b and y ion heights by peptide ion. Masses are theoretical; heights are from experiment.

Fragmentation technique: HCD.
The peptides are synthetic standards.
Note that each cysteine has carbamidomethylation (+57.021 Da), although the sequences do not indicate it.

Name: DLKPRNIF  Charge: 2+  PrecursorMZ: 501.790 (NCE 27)
166.086	4	y1+
229.118	4	b2+
362.709	2	b6++
387.735	21	y6++
419.251	8	b7++
444.277	17	y7++
549.314	1	y4+
610.367	1	b5+
646.367	100	y5+
724.410	2	b6+
774.462	17	y6+
837.494	3	b7+

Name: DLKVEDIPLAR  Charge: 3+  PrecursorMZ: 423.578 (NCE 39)
175.119	35	y1+
228.650	19	y4++
246.156	21	y2+
357.213	7	b3+
359.240	42	y3+
456.293	100	y4+
569.377	1	y5+
585.324	10	b5+
700.351	11	b6+

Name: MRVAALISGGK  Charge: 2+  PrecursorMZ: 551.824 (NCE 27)
147.113	43	y1+
204.134	42	y2+
261.156	59	y3+
288.149	11	b2+
321.691	3	b6++
348.188	100	y4+
378.233	6	b7++
387.217	3	b3+
421.749	4	b8++
458.254	6	b4+
461.272	26	y5+
486.303	5	y10++
529.292	12	b5+
574.356	10	y6+
642.376	53	b6+
645.393	7	y7+
716.430	12	y8+
755.460	89	b7+
815.499	30	y9+
842.492	35	b8+
899.513	33	b9+
956.535	45	b10+

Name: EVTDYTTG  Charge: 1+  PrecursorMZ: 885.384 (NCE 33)
177.087	25	y2+
229.118	82	b2+
278.135	21	y3+
330.166	30	b3+
441.198	11	y4+
445.193	100	b4+
608.256	24	b5+
709.304	12	b6+

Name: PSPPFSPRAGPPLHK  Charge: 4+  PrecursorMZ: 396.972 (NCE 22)
147.113	4	y1+
185.092	25	b2+
284.172	12	y2+
324.863	4	y9+++
353.873	3	y10+++
379.198	19	b4+
435.247	15	y12+++
467.598	100	y13+++
469.248	3	b9++
486.791	53	y9++
494.309	37	y4+
496.609	6	y14+++
497.759	78	b10++
526.266	16	b5+
530.307	46	y10++
546.285	6	b11++
603.841	12	y11++
652.367	44	y12++

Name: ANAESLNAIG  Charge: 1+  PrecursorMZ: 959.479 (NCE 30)
186.087	72	b2+
257.124	56	b3+
473.199	38	b5+
586.283	51	b6+
700.326	48	b7+
771.363	100	b8+

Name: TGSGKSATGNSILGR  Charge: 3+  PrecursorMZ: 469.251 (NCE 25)
159.076	24	b2+
175.119	3	y1+
229.658	5	y4++
232.140	20	y2+
246.108	4	b3+
273.174	3	y5++
295.151	1	b7++
330.195	2	y6++
345.224	100	y3+
345.674	3	b8++
374.185	1	b9++
431.207	9	b10++
458.309	35	y4+
474.723	13	b11++
518.257	2	b6+
545.341	36	y5+
552.312	2	y11++
580.823	10	y12++
589.294	10	b7+
616.318	8	b14++
624.339	43	y13++
652.849	32	y14++
659.383	9	y6+
690.342	7	b8+
716.405	11	y7+
747.363	11	b9+
817.453	4	y8+
861.406	8	b10+
888.490	2	y9+
948.438	12	b11+
975.522	5	y10+
1061.522	1	b12+

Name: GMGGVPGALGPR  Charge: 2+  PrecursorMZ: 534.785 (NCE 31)
189.069	3	b2+
246.091	2	b3+
303.112	8	b4+
329.193	2	y3+
334.198	16	y7++
402.181	4	b5+
442.277	2	y4+
570.336	4	y6+
667.389	100	y7+
766.457	2	y8+
823.478	2	y9+
880.500	14	y10+

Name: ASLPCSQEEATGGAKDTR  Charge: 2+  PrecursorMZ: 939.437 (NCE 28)
175.119	1	y1+
276.167	22	y2+
391.194	3	y3+
519.289	2	y4+
647.347	2	y6+
675.318	1	y13++
704.369	5	y7+
755.334	2	y14++
803.860	100	y15++
805.416	6	y8+
860.402	15	y16++
876.453	7	y9+
1005.496	6	y10+
1134.539	7	y11+
1262.597	4	y12+
1349.629	6	y13+
1509.660	3	y14+
1602.706	7	b16+
1606.713	8	y15+

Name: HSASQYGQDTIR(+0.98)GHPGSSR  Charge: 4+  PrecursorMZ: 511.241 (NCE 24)
225.098	2	b2+
252.132	7	y5++
256.117	2	b5++
337.648	6	b6++
349.172	2	y7++
356.856	2	y10+++
366.159	9	b7++
383.167	2	b4+
395.199	1	y11+++
406.204	1	y4+
427.715	6	y8++
437.885	4	y12+++
456.892	2	y13+++
484.257	8	y9++
503.257	9	y5+
511.246	100	y14+++
534.781	12	y10++
538.226	2	b10++
592.294	29	y11++
656.324	11	y12++
674.289	11	b6+
684.834	19	y13++
697.338	5	y7+
731.311	6	b7+
766.366	3	y14++
770.350	2	b14++
859.369	1	b8+

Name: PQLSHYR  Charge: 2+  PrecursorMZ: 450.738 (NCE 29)
175.119	20	y1+
226.119	57	b2+
281.640	3	y4++
338.182	9	y2+
339.203	4	b3+
402.212	3	y6++
475.241	9	y3+
562.273	46	y4+
675.357	100	y5+
803.416	50	y6+

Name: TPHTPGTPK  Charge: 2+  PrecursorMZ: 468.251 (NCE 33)
147.113	28	y1+
199.108	13	b2+
244.166	100	y2+
336.167	21	b3+
369.201	98	y7++
417.727	35	y8++
437.214	15	b4+
499.287	78	y5+
591.289	8	b6+
600.335	46	y6+
692.336	9	b7+
737.394	24	y7+